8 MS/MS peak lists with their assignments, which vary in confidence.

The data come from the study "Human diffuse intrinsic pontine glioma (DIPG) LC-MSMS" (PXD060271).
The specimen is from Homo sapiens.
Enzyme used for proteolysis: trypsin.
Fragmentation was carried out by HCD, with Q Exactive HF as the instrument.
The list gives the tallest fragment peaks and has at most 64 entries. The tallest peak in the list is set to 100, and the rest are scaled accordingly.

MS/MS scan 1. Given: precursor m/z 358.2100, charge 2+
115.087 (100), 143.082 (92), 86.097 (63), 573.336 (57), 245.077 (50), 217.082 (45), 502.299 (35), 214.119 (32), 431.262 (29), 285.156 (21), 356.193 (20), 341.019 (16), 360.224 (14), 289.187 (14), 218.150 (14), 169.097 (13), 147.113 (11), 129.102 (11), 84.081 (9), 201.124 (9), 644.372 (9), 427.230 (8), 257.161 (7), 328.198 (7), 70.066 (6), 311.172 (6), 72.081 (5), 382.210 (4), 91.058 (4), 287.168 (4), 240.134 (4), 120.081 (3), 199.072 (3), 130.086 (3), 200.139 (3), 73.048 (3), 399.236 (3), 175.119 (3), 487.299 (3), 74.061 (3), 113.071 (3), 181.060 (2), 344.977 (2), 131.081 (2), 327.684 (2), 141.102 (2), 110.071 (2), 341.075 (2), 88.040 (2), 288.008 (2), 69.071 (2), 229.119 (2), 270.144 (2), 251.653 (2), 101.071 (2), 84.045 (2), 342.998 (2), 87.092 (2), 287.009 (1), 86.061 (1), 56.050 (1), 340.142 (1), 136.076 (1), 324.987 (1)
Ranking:
- AAAAAAAAK, 0.99
Molecular formula: C30H54N10O10
Theoretical neutral mass: 714.4024 Da
Error: +4.2 ppm
Matched intensity: 65%
Specificity: one end was not made by the enzyme
Fragment assignments:
115.087 (100) = a2+, 143.082 (92) = b2+, 86.097 (63) = unknown, 573.336 (57) = y7+, 245.077 (50) = unknown, 217.082 (45) = unknown, 502.299 (35) = y6+, 214.119 (32) = b3+, 431.262 (29) = y5+, 285.156 (21) = b4+, 356.193 (20) = b5+, 341.019 (16) = unknown, 360.224 (14) = y4+, 289.187 (14) = y3+, 218.150 (14) = y2+, 169.097 (13) = unknown, 147.113 (11) = y1+, 129.102 (11) = y1-H2O+, 84.081 (9) = K-NH3 immonium, 201.124 (9) = y2-NH3+, 644.372 (9) = y8+, 427.230 (8) = b6+, 257.161 (7) = a4+, 328.198 (7) = a5+, 70.066 (6) = unknown, 311.172 (6) = unknown, 72.081 (5) = unknown, 382.210 (4) = unknown, 91.058 (4) = unknown, 287.168 (4) = y7++, 240.134 (4) = unknown, 120.081 (3) = unknown, 199.072 (3) = unknown, 130.086 (3) = y1-NH3+, 200.139 (3) = y2-H2O+, 73.048 (3) = unknown, 399.236 (3) = a6+, 175.119 (3) = unknown, 487.299 (3) = unknown, 74.061 (3) = unknown, 113.071 (3) = unknown, 181.060 (2) = unknown, 344.977 (2) = unknown, 131.081 (2) = unknown, 327.684 (2) = unknown, 141.102 (2) = unknown, 110.071 (2) = unknown, 341.075 (2) = unknown, 88.040 (2) = unknown, 288.008 (2) = unknown, 69.071 (2) = unknown, 229.119 (2) = unknown, 270.144 (2) = unknown, 251.653 (2) = y6++, 101.071 (2) = unknown, 84.045 (2) = unknown, 342.998 (2) = unknown, 87.092 (2) = unknown, 287.009 (1) = unknown, 86.061 (1) = unknown, 56.050 (1) = unknown, 340.142 (1) = unknown, 136.076 (1) = unknown, 324.987 (1) = unknown

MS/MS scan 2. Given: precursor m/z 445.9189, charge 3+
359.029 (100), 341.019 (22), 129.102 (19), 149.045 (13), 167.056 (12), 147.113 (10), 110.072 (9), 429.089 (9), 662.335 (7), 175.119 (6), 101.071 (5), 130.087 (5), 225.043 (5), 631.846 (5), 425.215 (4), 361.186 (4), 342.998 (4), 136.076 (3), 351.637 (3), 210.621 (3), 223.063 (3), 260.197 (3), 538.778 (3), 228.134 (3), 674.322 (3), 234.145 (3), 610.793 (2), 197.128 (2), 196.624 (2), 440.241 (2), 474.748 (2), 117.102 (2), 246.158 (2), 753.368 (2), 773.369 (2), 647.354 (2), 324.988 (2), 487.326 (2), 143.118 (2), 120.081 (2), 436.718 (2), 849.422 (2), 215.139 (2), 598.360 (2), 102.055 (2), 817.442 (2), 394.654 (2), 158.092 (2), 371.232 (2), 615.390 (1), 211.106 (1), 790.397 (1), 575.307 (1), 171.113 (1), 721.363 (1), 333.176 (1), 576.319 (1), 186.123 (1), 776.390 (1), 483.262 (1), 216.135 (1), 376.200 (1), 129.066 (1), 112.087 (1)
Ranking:
- GKDLIGVQNLLK and a potassium ion in place of a proton (+37.956 Da), position not fixed by the fragments, 0.40
Fragment assignments:
359.029 (100) = unknown, 341.019 (22) = unknown, 129.102 (19) = y1-H2O+, 149.045 (13) = unknown, 167.056 (12) = unknown, 147.113 (10) = y1+, 110.072 (9) = unknown, 429.089 (9) = unknown, 662.335 (7) = unknown, 175.119 (6) = unknown, 101.071 (5) = Q immonium, 130.087 (5) = y1-NH3+, 225.043 (5) = unknown, 631.846 (5) = unknown, 425.215 (4) = b8++, 361.186 (4) = b7++, 342.998 (4) = unknown, 136.076 (3) = unknown, 351.637 (3) = unknown, 210.621 (3) = unknown, 223.063 (3) = unknown, 260.197 (3) = y2+, 538.778 (3) = b10++, 228.134 (3) = unknown, 674.322 (3) = unknown, 234.145 (3) = unknown, 610.793 (2) = unknown, 197.128 (2) = unknown, 196.624 (2) = unknown, 440.241 (2) = precursor-NH3+++, 474.748 (2) = unknown, 117.102 (2) = unknown, 246.158 (2) = unknown, 753.368 (2) = unknown, 773.369 (2) = unknown, 647.354 (2) = unknown, 324.988 (2) = unknown, 487.326 (2) = y4+, 143.118 (2) = unknown, 120.081 (2) = unknown, 436.718 (2) = unknown, 849.422 (2) = b8+, 215.139 (2) = unknown, 598.360 (2) = y5-NH3+, 102.055 (2) = unknown, 817.442 (2) = unknown, 394.654 (2) = unknown, 158.092 (2) = unknown, 371.232 (2) = unknown, 615.390 (1) = unknown, 211.106 (1) = unknown, 790.397 (1) = unknown, 575.307 (1) = unknown, 171.113 (1) = unknown, 721.363 (1) = b7+, 333.176 (1) = unknown, 576.319 (1) = unknown, 186.123 (1) = b2+, 776.390 (1) = unknown, 483.262 (1) = unknown, 216.135 (1) = unknown, 376.200 (1) = unknown, 129.066 (1) = unknown, 112.087 (1) = unknown

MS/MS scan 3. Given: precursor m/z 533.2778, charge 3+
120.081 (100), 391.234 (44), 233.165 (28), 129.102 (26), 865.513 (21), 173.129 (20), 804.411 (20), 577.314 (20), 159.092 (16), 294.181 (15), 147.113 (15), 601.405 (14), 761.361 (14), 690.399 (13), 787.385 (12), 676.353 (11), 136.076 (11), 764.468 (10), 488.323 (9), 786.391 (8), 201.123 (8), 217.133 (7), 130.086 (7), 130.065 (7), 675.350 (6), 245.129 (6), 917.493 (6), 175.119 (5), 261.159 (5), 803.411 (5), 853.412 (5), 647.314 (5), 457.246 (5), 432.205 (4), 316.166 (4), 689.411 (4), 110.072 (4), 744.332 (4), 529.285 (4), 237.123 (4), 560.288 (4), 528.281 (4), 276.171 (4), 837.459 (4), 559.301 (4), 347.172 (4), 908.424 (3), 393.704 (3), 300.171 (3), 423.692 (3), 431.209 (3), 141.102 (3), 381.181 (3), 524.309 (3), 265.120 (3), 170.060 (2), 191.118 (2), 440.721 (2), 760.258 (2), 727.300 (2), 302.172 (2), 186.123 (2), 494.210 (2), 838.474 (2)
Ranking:
- [+57.0215]-FKEANNFLWPFK, 0.50
- FK[+57.0215]EANNFLWPFK, 0.10
- FKE[+57.0215]ANNFLWPFK, 0.10
The doubt is over which residue is modified.
Fragment assignments (best match):
120.081 (100) = F immonium, 391.234 (44) = y3+, 233.165 (28) = int(FL-CO), 129.102 (26) = y1-H2O+, 865.513 (21) = unknown, 173.129 (20) = unknown, 804.411 (20) = unknown, 577.314 (20) = y4+, 159.092 (16) = W immonium, 294.181 (15) = y2+, 147.113 (15) = y1+, 601.405 (14) = unknown, 761.361 (14) = b6+, 690.399 (13) = y5+, 787.385 (12) = unknown, 676.353 (11) = unknown, 136.076 (11) = unknown, 764.468 (10) = unknown, 488.323 (9) = unknown, 786.391 (8) = unknown, 201.123 (8) = unknown, 217.133 (7) = int(PF-CO), 130.086 (7) = y1-NH3+, 130.065 (7) = unknown, 675.350 (6) = unknown, 245.129 (6) = int(PF), 917.493 (6) = unknown, 175.119 (5) = unknown, 261.159 (5) = int(FL), 803.411 (5) = unknown, 853.412 (5) = unknown, 647.314 (5) = b5+, 457.246 (5) = unknown, 432.205 (4) = unknown, 316.166 (4) = b2-NH3+, 689.411 (4) = unknown, 110.072 (4) = unknown, 744.332 (4) = b6-NH3+, 529.285 (4) = unknown, 237.123 (4) = unknown, 560.288 (4) = y4-NH3+, 528.281 (4) = unknown, 276.171 (4) = y2-H2O+, 837.459 (4) = y6+, 559.301 (4) = y4-H2O+, 347.172 (4) = unknown, 908.424 (3) = b7+, 393.704 (3) = unknown, 300.171 (3) = int(LW), 423.692 (3) = unknown, 431.209 (3) = int(WPF), 141.102 (3) = unknown, 381.181 (3) = b6++, 524.309 (3) = unknown, 265.120 (3) = unknown, 170.060 (2) = unknown, 191.118 (2) = unknown, 440.721 (2) = unknown, 760.258 (2) = unknown, 727.300 (2) = unknown, 302.172 (2) = unknown, 186.123 (2) = unknown, 494.210 (2) = unknown, 838.474 (2) = unknown

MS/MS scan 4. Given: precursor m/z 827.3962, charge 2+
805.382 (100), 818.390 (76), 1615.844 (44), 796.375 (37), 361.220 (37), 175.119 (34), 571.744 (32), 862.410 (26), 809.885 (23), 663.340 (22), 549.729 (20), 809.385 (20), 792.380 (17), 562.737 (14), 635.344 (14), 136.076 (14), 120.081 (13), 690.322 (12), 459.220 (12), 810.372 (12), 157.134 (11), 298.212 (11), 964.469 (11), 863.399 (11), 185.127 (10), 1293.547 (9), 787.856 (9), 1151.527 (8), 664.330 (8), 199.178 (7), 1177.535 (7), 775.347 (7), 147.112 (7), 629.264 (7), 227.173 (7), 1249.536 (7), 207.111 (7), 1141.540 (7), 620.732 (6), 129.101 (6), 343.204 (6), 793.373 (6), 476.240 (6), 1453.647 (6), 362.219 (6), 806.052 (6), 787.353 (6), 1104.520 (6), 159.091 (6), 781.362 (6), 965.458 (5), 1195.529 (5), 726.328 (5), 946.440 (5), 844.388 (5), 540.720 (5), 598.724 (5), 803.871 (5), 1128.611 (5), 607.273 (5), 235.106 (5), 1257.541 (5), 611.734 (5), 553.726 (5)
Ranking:
- AILVDLEPGTMDSVR with a calcium ion in place of two protons (+37.947 Da) (unlocalised), 0.90
Fragment assignments:
805.382 (100) = unknown, 818.390 (76) = precursor-H2O++, 1615.844 (44) = unknown, 796.375 (37) = unknown, 361.220 (37) = y3+, 175.119 (34) = y1+, 571.744 (32) = unknown, 862.410 (26) = y8+, 809.885 (23) = unknown, 663.340 (22) = b6+, 549.729 (20) = unknown, 809.385 (20) = unknown, 792.380 (17) = b7+, 562.737 (14) = unknown, 635.344 (14) = a6+, 136.076 (14) = unknown, 120.081 (13) = unknown, 690.322 (12) = y6-H2O+, 459.220 (12) = y4-NH3+, 810.372 (12) = unknown, 157.134 (11) = a2+, 298.212 (11) = b3+, 964.469 (11) = unknown, 863.399 (11) = unknown, 185.127 (10) = b2+, 1293.547 (9) = b12+, 787.856 (9) = unknown, 1151.527 (8) = unknown, 664.330 (8) = unknown, 199.178 (7) = unknown, 1177.535 (7) = unknown, 775.347 (7) = unknown, 147.112 (7) = unknown, 629.264 (7) = y11++, 227.173 (7) = unknown, 1249.536 (7) = unknown, 207.111 (7) = unknown, 1141.540 (7) = unknown, 620.732 (6) = unknown, 129.101 (6) = unknown, 343.204 (6) = y3-H2O+, 793.373 (6) = unknown, 476.240 (6) = y4+, 1453.647 (6) = unknown, 362.219 (6) = unknown, 806.052 (6) = unknown, 787.353 (6) = unknown, 1104.520 (6) = y10+, 159.091 (6) = unknown, 781.362 (6) = unknown, 965.458 (5) = unknown, 1195.529 (5) = unknown, 726.328 (5) = y13-H2O++, 946.440 (5) = b9+, 844.388 (5) = y8-H2O+, 540.720 (5) = unknown, 598.724 (5) = unknown, 803.871 (5) = unknown, 1128.611 (5) = unknown, 607.273 (5) = unknown, 235.106 (5) = unknown, 1257.541 (5) = unknown, 611.734 (5) = unknown, 553.726 (5) = unknown

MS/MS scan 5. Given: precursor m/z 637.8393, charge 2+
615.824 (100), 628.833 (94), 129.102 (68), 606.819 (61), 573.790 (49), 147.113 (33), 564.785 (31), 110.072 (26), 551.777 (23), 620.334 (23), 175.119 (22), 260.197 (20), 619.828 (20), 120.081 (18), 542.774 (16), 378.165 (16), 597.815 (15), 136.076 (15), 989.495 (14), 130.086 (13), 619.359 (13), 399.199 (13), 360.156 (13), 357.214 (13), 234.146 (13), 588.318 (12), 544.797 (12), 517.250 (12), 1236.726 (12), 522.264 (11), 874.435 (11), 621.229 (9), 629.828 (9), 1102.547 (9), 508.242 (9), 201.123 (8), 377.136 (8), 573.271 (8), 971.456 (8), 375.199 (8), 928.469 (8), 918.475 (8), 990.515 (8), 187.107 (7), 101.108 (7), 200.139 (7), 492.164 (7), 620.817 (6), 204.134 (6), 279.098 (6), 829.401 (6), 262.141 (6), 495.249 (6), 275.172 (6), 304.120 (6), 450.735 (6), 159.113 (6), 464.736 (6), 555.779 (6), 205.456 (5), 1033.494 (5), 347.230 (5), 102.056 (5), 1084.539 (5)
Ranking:
- KIDKYTEVLK and a calcium ion in place of two protons (+37.947 Da), position not fixed by the fragments, 0.90
Fragment assignments:
615.824 (100) = unknown, 628.833 (94) = precursor-H2O++, 129.102 (68) = y1-H2O+, 606.819 (61) = unknown, 573.790 (49) = y9++, 147.113 (33) = y1+, 564.785 (31) = b9++, 110.072 (26) = unknown, 551.777 (23) = unknown, 620.334 (23) = unknown, 175.119 (22) = unknown, 260.197 (20) = y2+, 619.828 (20) = unknown, 120.081 (18) = unknown, 542.774 (16) = unknown, 378.165 (16) = unknown, 597.815 (15) = unknown, 136.076 (15) = Y immonium, 989.495 (14) = unknown, 130.086 (13) = y1-NH3+, 619.359 (13) = unknown, 399.199 (13) = unknown, 360.156 (13) = unknown, 357.214 (13) = b3+, 234.146 (13) = unknown, 588.318 (12) = unknown, 544.797 (12) = unknown, 517.250 (12) = y8++, 1236.726 (12) = unknown, 522.264 (11) = unknown, 874.435 (11) = unknown, 621.229 (9) = unknown, 629.828 (9) = unknown, 1102.547 (9) = unknown, 508.242 (9) = b8++, 201.123 (8) = unknown, 377.136 (8) = unknown, 573.271 (8) = unknown, 971.456 (8) = unknown, 375.199 (8) = unknown, 928.469 (8) = unknown, 918.475 (8) = unknown, 990.515 (8) = unknown, 187.107 (7) = unknown, 101.108 (7) = a1+, 200.139 (7) = unknown, 492.164 (7) = unknown, 620.817 (6) = unknown, 204.134 (6) = unknown, 279.098 (6) = unknown, 829.401 (6) = unknown, 262.141 (6) = unknown, 495.249 (6) = unknown, 275.172 (6) = unknown, 304.120 (6) = unknown, 450.735 (6) = unknown, 159.113 (6) = unknown, 464.736 (6) = unknown, 555.779 (6) = b9-H2O++, 205.456 (5) = unknown, 1033.494 (5) = y8+, 347.230 (5) = unknown, 102.056 (5) = unknown, 1084.539 (5) = unknown

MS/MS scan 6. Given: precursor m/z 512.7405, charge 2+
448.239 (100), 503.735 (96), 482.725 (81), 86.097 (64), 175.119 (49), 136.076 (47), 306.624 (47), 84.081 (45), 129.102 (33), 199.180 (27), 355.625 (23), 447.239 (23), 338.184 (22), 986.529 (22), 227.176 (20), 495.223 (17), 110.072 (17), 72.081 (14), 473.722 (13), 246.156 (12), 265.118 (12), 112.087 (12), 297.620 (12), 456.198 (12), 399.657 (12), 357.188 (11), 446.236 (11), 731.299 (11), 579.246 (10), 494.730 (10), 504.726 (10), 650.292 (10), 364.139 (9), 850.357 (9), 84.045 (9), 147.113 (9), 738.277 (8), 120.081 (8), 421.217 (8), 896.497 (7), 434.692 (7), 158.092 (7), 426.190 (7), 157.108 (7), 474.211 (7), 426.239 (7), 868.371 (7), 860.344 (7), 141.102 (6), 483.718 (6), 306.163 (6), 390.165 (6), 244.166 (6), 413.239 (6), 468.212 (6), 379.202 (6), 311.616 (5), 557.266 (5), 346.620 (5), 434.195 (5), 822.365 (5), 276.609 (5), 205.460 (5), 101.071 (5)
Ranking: unidentified

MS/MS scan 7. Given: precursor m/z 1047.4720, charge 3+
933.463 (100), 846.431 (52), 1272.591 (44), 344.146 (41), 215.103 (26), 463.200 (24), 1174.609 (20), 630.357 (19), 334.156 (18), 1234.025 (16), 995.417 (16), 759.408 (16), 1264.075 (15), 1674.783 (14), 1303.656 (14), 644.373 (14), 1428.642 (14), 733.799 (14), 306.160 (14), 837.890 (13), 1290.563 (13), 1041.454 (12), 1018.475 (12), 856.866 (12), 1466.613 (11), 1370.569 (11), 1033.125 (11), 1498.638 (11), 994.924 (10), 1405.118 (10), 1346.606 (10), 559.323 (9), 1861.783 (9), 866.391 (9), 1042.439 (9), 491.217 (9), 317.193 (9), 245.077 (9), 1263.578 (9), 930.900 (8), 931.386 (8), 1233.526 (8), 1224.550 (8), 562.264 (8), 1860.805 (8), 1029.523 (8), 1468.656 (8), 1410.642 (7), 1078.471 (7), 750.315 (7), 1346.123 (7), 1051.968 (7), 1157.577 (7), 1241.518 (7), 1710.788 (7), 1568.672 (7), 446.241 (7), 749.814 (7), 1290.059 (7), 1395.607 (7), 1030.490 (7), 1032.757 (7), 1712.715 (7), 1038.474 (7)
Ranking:
- FWEVISDEHGIDPTGTYHGDSDLQLDR with a potassium ion in place of a proton (+37.956 Da); the site is not settled, 0.40
Fragment assignments:
933.463 (100) = unknown, 846.431 (52) = y7+, 1272.591 (44) = unknown, 344.146 (41) = unknown, 215.103 (26) = unknown, 463.200 (24) = b3+, 1174.609 (20) = unknown, 630.357 (19) = unknown, 334.156 (18) = b2+, 1234.025 (16) = y22++ iso1, 995.417 (16) = unknown, 759.408 (16) = y6+, 1264.075 (15) = unknown, 1674.783 (14) = y15+, 1303.656 (14) = unknown, 644.373 (14) = y5+, 1428.642 (14) = unknown, 733.799 (14) = b12++, 306.160 (14) = a2+, 837.890 (13) = y15++, 1290.563 (13) = y23++ iso1, 1041.454 (12) = precursor-H2O+++, 1018.475 (12) = y9+, 856.866 (12) = unknown, 1466.613 (11) = b12+, 1370.569 (11) = unknown, 1033.125 (11) = unknown, 1498.638 (11) = unknown, 994.924 (10) = unknown, 1405.118 (10) = unknown, 1346.606 (10) = unknown, 559.323 (9) = unknown, 1861.783 (9) = unknown, 866.391 (9) = unknown, 1042.439 (9) = unknown, 491.217 (9) = unknown, 317.193 (9) = unknown, 245.077 (9) = unknown, 1263.578 (9) = unknown, 930.900 (8) = unknown, 931.386 (8) = unknown, 1233.526 (8) = y22++, 1224.550 (8) = unknown, 562.264 (8) = b4+, 1860.805 (8) = unknown, 1029.523 (8) = unknown, 1468.656 (8) = unknown, 1410.642 (7) = unknown, 1078.471 (7) = unknown, 750.315 (7) = unknown, 1346.123 (7) = unknown, 1051.968 (7) = unknown, 1157.577 (7) = unknown, 1241.518 (7) = unknown, 1710.788 (7) = unknown, 1568.672 (7) = unknown, 446.241 (7) = unknown, 749.814 (7) = unknown, 1290.059 (7) = y23++, 1395.607 (7) = y25-NH3++, 1030.490 (7) = unknown, 1032.757 (7) = unknown, 1712.715 (7) = unknown, 1038.474 (7) = unknown

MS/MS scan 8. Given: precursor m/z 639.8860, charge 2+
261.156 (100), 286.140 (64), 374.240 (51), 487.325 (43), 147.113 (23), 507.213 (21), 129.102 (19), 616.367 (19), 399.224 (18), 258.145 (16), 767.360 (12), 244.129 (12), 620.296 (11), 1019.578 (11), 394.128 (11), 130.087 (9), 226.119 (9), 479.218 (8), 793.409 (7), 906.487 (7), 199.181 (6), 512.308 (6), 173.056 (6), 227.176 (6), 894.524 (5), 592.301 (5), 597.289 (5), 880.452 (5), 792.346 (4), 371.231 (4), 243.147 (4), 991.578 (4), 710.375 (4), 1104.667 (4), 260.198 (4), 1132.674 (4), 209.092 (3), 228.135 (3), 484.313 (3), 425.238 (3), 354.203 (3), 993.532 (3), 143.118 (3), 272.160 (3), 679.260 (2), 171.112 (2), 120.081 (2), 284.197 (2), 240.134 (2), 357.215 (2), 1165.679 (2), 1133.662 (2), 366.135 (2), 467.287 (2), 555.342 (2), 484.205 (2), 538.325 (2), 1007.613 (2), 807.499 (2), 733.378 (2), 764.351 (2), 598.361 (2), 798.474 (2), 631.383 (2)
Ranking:
- LGTLSALDILIK with a sodium ion in place of a proton (+21.982 Da); the site is not settled, 0.40
Fragment assignments:
261.156 (100) = unknown, 286.140 (64) = unknown, 374.240 (51) = unknown, 487.325 (43) = unknown, 147.113 (23) = y1+, 507.213 (21) = unknown, 129.102 (19) = y1-H2O+, 616.367 (19) = unknown, 399.224 (18) = unknown, 258.145 (16) = unknown, 767.360 (12) = unknown, 244.129 (12) = unknown, 620.296 (11) = unknown, 1019.578 (11) = b10+, 394.128 (11) = unknown, 130.087 (9) = y1-NH3+, 226.119 (9) = unknown, 479.218 (8) = unknown, 793.409 (7) = b8+, 906.487 (7) = b9+, 199.181 (6) = unknown, 512.308 (6) = unknown, 173.056 (6) = unknown, 227.176 (6) = unknown, 894.524 (5) = y8+, 592.301 (5) = unknown, 597.289 (5) = unknown, 880.452 (5) = unknown, 792.346 (4) = unknown, 371.231 (4) = unknown, 243.147 (4) = unknown, 991.578 (4) = a10+, 710.375 (4) = unknown, 1104.667 (4) = a11+, 260.198 (4) = y2+, 1132.674 (4) = b11+, 209.092 (3) = unknown, 228.135 (3) = unknown, 484.313 (3) = unknown, 425.238 (3) = unknown, 354.203 (3) = unknown, 993.532 (3) = unknown, 143.118 (3) = a2+, 272.160 (3) = b3+, 679.260 (2) = unknown, 171.112 (2) = b2+, 120.081 (2) = unknown, 284.197 (2) = unknown, 240.134 (2) = unknown, 357.215 (2) = unknown, 1165.679 (2) = y11+, 1133.662 (2) = unknown, 366.135 (2) = unknown, 467.287 (2) = unknown, 555.342 (2) = unknown, 484.205 (2) = unknown, 538.325 (2) = unknown, 1007.613 (2) = y9+, 807.499 (2) = y7+, 733.378 (2) = unknown, 764.351 (2) = unknown, 598.361 (2) = unknown, 798.474 (2) = unknown, 631.383 (2) = precursor-NH3++